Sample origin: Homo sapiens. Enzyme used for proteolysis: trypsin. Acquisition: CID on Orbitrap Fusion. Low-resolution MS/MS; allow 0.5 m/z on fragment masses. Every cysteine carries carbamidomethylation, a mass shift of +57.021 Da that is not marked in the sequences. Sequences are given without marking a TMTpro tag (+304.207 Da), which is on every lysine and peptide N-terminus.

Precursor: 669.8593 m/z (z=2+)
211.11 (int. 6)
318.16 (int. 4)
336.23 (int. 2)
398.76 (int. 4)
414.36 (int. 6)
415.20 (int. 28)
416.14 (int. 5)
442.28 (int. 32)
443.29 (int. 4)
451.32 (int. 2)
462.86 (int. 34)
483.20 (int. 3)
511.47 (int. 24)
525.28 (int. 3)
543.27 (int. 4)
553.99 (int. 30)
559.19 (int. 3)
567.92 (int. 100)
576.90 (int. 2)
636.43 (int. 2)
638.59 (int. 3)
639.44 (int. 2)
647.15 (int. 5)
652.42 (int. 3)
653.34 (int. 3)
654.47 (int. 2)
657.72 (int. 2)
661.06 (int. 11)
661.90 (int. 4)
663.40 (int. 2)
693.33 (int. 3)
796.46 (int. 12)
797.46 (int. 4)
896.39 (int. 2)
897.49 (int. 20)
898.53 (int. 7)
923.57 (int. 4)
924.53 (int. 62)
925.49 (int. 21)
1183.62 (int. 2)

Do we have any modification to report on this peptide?
Nope.

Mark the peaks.
318.16 [y2 +LW], 415.20 [y3 +P], 543.27 [y4 +Q], 897.49 [y7 +PQE], 442.28 [b1 +H], 796.46 [b4 +PQE], 398.76 [b4^2+], 924.53 [b5 +Q], 462.86 [b5^2+], 567.92 [b7^2+ +PL], 525.28 [y4-H2O], 414.36 [a1], 511.47 [b6^2+ or a2], 661.06 [precursor-H2O^2+], 416.14 [y3 13C], 443.29 [b1 13C], 797.46 [b4 13C], 898.53 [y7 13C], 925.49 [b5 13C]

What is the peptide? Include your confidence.
HPQEQPLW (confident)

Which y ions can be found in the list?
y2, y3, y4 and y7.